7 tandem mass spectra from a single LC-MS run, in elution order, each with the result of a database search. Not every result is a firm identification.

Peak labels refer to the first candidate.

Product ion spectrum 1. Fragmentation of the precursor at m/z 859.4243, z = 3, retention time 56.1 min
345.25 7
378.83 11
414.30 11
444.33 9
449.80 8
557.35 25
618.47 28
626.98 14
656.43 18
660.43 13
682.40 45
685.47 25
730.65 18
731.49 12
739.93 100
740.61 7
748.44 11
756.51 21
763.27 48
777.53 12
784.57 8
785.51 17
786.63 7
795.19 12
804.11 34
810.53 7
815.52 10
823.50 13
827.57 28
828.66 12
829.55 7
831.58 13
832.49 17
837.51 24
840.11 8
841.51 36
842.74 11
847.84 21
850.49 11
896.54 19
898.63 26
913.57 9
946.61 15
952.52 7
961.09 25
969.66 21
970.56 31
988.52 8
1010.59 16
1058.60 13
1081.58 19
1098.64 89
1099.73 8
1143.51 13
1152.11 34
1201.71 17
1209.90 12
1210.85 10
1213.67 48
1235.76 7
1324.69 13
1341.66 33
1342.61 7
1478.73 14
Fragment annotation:
- 557.35: y5
- 656.43: y6 +V
- 785.51: y7 +E
- 913.57: y8 +Q
- 970.56: y9 +G
- 1213.67: y11 +DQ
- 1341.66: y12 +Q
- 840.11: y15++ +AEH
- 946.61: y18++ +AAA
- 345.25: b1 +[TMT6plex]-D
- 444.33: b2 +V
- 685.47: b4 +LQ
- 756.51: b5 +A
- 827.57: b6 +A
- 898.63: b7 +A
- 969.66: b8 +A
- 1235.76: b10 +EH
- 618.47: b10++
- 682.40: b11++ +Q
- 804.11: b13++ +DQ
- 832.49: b14++ +G
- 961.09: b16++ +QE
- 1152.11: b20++
- 1201.71: b21++ +V
- 1324.69: y12-NH3
- 810.53: b6-NH3
- 823.50: b14-H2O++
- 739.93: y13++ or b12++
- 896.54: b15++ or y8-NH3
- 1010.59: y19++ or b17++
- 1081.58: y10-NH3 or b9-NH3
- 1098.64: y10 or b9
- 1478.73: y13 or b12
- 786.63: y7 M+1
- 828.66: b6 M+1
- 1342.61: y12 M+1
Rank 1: [TMT6plex]-DVLQAAAAEHQDQGQEVN[Ammonia-loss]GEVR (0.70) or anything else (0.30)

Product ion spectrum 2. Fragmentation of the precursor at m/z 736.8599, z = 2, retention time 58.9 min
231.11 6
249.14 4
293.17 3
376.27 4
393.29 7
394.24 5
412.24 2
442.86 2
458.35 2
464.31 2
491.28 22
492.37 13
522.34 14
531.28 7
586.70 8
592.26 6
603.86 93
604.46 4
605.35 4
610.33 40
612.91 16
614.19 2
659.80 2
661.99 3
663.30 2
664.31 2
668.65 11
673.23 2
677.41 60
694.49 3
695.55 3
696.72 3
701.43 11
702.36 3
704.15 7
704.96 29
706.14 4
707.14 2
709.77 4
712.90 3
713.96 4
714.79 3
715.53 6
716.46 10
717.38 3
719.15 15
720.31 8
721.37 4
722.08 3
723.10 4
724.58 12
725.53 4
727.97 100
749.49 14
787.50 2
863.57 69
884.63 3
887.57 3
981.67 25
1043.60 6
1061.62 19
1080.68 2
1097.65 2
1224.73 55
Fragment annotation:
- 249.14: y2 +ET
- 412.24: y3 +Y
- 610.33: y5 +PT
- 724.58: y6 +N
- 887.57: y7 +Y
- 458.35: b2 +[TMT6plex]-EV
- 749.49: b4 +QY
- 863.57: b5 +N
- 1061.62: b7 +PT
- 1224.73: b8 +Y
- 231.11: y2-H2O
- 1097.65: y9-NH3
- 1043.60: b7-H2O
- 727.97: prec-H2O++
- 725.53: y6 M+1
Rank 1: [TMT6plex]-EVQYNPTYET (0.99)
Mods: a TMT 6/10/11-plex tag on the N-terminus
Calculated mass: 1471.7034 Da
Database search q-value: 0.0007

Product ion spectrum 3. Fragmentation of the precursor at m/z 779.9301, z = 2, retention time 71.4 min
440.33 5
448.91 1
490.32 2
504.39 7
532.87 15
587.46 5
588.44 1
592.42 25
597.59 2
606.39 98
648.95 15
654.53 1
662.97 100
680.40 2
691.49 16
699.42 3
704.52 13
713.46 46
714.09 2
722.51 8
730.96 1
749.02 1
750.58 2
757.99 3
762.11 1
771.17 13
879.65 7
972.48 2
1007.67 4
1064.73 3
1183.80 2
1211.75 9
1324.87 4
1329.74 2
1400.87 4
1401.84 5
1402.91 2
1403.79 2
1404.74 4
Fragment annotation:
- 587.46: b1 +[TMT6plex]-K[TMT6plex]
- 750.58: b2 +Y
- 879.65: b3 +E
- 1007.67: b4 +Q
- 504.39: b4++
- 1064.73: b5 +G
- 532.87: b5++
- 1211.75: b6 +F
- 606.39: b6++
- 1324.87: b7 +I
- 662.97: b7++
- 713.46: b8++ +T
- 704.52: b8-H2O++
- 722.51: a2
- 771.17: prec-H2O++
- 588.44: b1 M+1
Rank 1: [TMT6plex]-K[TMT6plex]YEQGFITD (0.99)
Mods: a TMT 6/10/11-plex tag on the N-terminus and a TMT 6/10/11-plex tag on K1
Calculated mass: 1557.8445 Da
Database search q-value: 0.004

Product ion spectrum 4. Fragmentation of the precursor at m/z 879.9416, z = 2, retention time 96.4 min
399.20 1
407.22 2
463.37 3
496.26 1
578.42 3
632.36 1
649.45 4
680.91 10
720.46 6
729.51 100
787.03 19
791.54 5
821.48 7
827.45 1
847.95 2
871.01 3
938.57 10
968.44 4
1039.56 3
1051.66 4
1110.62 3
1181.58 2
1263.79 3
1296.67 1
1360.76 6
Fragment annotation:
- 463.37: y2 +SK[TMT6plex]
- 578.42: y3 +D
- 649.45: y4 +A
- 720.46: y5 +A
- 791.54: y6 +A
- 938.57: y7 +F
- 1051.66: y8 +I
- 1263.79: y10 +PD
- 1360.76: y11 +P
- 680.91: y11++
- 729.51: y12++ +P
- 787.03: y13++ +D
- 399.20: b4
- 496.26: b5 +P
- 821.48: b8 +PDI
- 968.44: b9 +F
- 1039.56: b10 +A
- 1110.62: b11 +A
- 1181.58: b12 +A
- 1296.67: b13 +D
- 632.36: y4-NH3
- 871.01: prec-H2O++
Rank 1: GEDPPPDIFAAADSK[TMT6plex] (0.99)
Mods: a TMT 6/10/11-plex tag on K15
Calculated mass: 1757.8675 Da
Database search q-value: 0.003

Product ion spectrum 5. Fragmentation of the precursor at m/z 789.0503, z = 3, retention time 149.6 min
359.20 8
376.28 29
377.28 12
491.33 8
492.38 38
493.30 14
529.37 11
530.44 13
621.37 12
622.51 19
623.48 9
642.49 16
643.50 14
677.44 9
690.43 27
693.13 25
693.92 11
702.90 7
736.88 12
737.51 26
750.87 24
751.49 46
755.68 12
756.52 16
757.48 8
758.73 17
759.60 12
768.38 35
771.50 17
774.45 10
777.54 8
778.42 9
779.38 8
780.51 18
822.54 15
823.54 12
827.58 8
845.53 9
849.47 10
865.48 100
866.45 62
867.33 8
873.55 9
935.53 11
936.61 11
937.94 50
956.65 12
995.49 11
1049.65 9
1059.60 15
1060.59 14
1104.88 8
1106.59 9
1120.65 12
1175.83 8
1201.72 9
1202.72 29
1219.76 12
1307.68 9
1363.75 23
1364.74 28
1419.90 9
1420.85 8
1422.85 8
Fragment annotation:
- 493.30: y4
- 621.37: y6 +GA
- 768.38: y7 +F
- 865.48: y8 +P
- 1059.60: y10 +GH
- 530.44: y10++
- 937.94: y18++
- 491.33: b2 +[TMT6plex]-FN
- 849.47: b5 +N[Deamidated]WG
- 1106.59: b8 +GSL
- 1363.75: b11 +SLG
- 774.45: b4-H2O
- 1175.83: b9-H2O
- 866.45: y8 M+1
Rank 1: [TMT6plex]-FNN[Deamidated]WGGSLSLGHPFGATGC[Carbamidomethyl]R (0.55) or [TMT6plex]-FN[Deamidated]NWGGSLSLGHPFGATGC[Carbamidomethyl]R (0.40)

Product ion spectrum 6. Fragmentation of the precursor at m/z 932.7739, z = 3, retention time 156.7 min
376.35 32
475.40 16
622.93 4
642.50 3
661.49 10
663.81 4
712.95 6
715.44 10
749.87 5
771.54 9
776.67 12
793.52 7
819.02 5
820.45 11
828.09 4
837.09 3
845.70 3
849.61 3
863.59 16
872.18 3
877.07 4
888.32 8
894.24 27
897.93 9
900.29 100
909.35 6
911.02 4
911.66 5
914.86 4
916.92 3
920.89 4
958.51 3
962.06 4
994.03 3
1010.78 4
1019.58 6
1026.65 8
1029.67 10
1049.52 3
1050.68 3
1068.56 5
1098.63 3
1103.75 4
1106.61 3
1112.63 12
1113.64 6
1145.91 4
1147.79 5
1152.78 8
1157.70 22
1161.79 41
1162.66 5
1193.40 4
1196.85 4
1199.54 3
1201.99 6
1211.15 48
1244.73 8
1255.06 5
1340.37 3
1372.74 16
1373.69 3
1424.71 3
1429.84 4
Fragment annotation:
- 376.35: y1 +K[TMT6plex]
- 475.40: y2 +V
- 661.49: y3 +W
- 776.67: y4 +D
- 863.59: y5 +S
- 1026.65: y6 +Y
- 1424.71: y10
- 712.95: y10++
- 820.45: y12++ +SQ
- 642.50: b4
- 771.54: b5 +E
- 1029.67: b7 +EE
- 1157.70: b8 +Q
- 1244.73: b9 +S
- 1372.74: b10 +Q
- 1429.84: b11 +G
- 715.44: b11++
- 1068.56: b17++
- 1161.79: b18++ +W
- 1211.15: b19++ +V
- 749.87: b12-H3PO4++
- 793.52: b13-H3PO4++
- 837.09: b14-H3PO4++
- 958.51: b15-H2O++
- 962.06: b16-H3PO4++
- 1019.58: b17-H3PO4++
- 1112.63: b18-H3PO4++
- 1152.78: b18-H2O++
- 900.29: prec-H3PO4+++
- 1373.69: b10 M+1
Rank 1: [TMT6plex]-VAELEEEQSQGS[Phospho]SSYSDWVK[TMT6plex] (0.75) or [TMT6plex]-VAELEEEQSQGSS[Phospho]SYSDWVK[TMT6plex] (0.20)

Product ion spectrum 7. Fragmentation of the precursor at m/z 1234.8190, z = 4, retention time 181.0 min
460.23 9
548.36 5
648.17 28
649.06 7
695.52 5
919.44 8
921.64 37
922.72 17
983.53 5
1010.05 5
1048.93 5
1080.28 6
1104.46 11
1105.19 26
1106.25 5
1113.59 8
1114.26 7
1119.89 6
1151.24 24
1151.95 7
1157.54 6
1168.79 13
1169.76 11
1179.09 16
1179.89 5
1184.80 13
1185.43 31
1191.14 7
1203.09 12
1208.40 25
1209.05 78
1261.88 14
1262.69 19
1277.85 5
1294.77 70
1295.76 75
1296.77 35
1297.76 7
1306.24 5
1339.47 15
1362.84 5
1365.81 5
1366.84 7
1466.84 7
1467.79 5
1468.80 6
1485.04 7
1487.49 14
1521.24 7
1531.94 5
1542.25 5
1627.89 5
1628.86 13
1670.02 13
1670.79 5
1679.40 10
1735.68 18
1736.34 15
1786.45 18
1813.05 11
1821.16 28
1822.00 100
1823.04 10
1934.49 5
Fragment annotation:
- 548.36: y3 +ATK[TMT6plex]
- 695.52: y4 +F
- 921.64: y6 +PE
- 1294.77: y9 +PEF
- 648.17: y9++
- 1365.81: y10 +A
- 1466.84: y11 +T
- 460.23: b2 +[TMT6plex]-DD
- 983.53: b16++
- 1104.46: b18++ +EI
- 1168.79: b19++ +Q
- 1261.88: b20++ +W
- 1362.84: b22++ +SD
- 1627.89: b27++
- 1821.16: b31++
- 922.72: y6 M+1
- 1467.79: y11 M+1
Rank 1: [TMT6plex]-DDPPTHSQPDSDDEAEEIQWSDDENTATLTAPEFPEFATK[TMT6plex] at M+2 (0.50) or [TMT6plex]-DDPPTHSQPDSDDEAEEIQWSDDEN[Deamidated]TATLTAPEFPEFATK[TMT6plex] at M+1 (0.20) or [TMT6plex]-DDPPTHSQ[Deamidated]PDSDDEAEEIQWSDDENTATLTAPEFPEFATK[TMT6plex] at M+1 (0.10) or [TMT6plex]-DDPPTHSQPDSDDEAEEIQ[Deamidated]WSDDENTATLTAPEFPEFATK[TMT6plex] at M+1 (0.05)

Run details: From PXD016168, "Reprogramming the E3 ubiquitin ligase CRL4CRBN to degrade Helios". The analysed material came from Homo sapiens. Urea lysis, reduction/alkylation, methanol/chloroform precipitation, LysC/trypsin digestion, TMT 11-plex labelling, high-pH reversed-phase fractionation into 24 pooled fractions; nanoLC 190 min gradient on Orbitrap Fusion Lumos. The sample: run type: fraction series; strain: Jurkat; material: cells; health: T-cell acute lymphoblastic leukemia cell line; time: 4 hours; tmt channels: vehicle (DMSO) x3, ALV1 1 µM, ALV2 1 µM; fraction: 16. The protease used was trypsin. The mass spectrometer used was Orbitrap Fusion Lumos, with CID as the fragmentation method. MS2 resolution: low (0.5 m/z tolerance).